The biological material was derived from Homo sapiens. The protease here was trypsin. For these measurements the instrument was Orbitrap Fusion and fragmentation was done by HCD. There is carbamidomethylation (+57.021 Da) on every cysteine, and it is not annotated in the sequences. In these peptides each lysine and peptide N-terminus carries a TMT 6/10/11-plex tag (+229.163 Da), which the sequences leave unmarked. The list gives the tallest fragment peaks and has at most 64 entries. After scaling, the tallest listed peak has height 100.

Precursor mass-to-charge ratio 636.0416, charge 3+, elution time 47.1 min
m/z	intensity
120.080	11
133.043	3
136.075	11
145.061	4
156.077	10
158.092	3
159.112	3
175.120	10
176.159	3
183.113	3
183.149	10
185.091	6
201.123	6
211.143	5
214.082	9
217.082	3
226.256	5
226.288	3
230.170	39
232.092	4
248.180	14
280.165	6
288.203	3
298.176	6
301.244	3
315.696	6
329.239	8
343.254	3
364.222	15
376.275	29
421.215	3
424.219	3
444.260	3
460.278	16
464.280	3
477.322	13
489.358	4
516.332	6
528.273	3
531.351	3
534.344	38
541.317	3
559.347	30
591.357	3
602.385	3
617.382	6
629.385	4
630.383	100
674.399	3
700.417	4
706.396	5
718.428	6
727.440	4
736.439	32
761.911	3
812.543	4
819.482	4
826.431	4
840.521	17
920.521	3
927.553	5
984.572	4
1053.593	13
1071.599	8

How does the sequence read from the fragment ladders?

Precursor record: m/z 636.0416 | charge 3+ | neutral mass 1905.103 Da.

With water plus a proton (19.018) as the starting point, the y ladder from the C-terminus reads:
y1 376.275: +357.257 = K(+229.16)
y2 477.322: +101.047 = T
y3 534.344: +57.022 = G
y5 736.439: +202.095 = maybe A + M, or T + T; order not shown
Going from the last y ion to the whole peptide (MH+): 1169.67 = residues left unassigned

b ladder (N-terminus first), start = proton (1.007):
b1 329.239: +328.232 = V with the terminal +229.16
b2 460.278: +131.039 = M
b3 559.347: +99.069 = V
b4 630.383: +71.036 = A
b5 727.440: +97.057 = P
b6 840.521: +113.081 = L/I
b7 927.553: +87.032 = S
b8 984.572: +57.019 = G
b9 1071.599: +87.027 = S

Across the two ladders, b 1071.599 to the complement of y 736.439: 99.08 = V

The steps fix VMVAPLSGSV[202.095 Da]GTK, where a mass stands for residues that they leave open. L is written for L/I.

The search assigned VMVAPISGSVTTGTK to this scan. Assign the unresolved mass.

TT weighs 202.095, for the gap of 202.095.
Total: 1905.101 Da calculated, 1905.103 Da from the precursor.

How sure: very strong
Labelled peaks: 376.275 y1; 477.322 y2; 534.344 y3; 736.439 y5; 329.239 b1; 460.278 b2; 559.347 b3; 630.383 b4; 727.440 b5; 840.521 b6; 927.553 b7; 984.572 b8; 1071.599 b9; 516.332 y3-H2O; 617.382 y4-H2O; 718.428 y5-H2O; 1053.593 b9-H2O; 301.244 a1; 531.351 a3; 602.385 a4; 145.061 internal SG; 183.113 internal IS-H2O; 183.149 internal PI-CO; 201.123 internal IS; 211.143 internal PI; 214.082 internal SGS-H2O; 232.092 internal SGS; 280.165 internal PIS-H2O; 298.176 internal PIS; 230.170 cleaved tag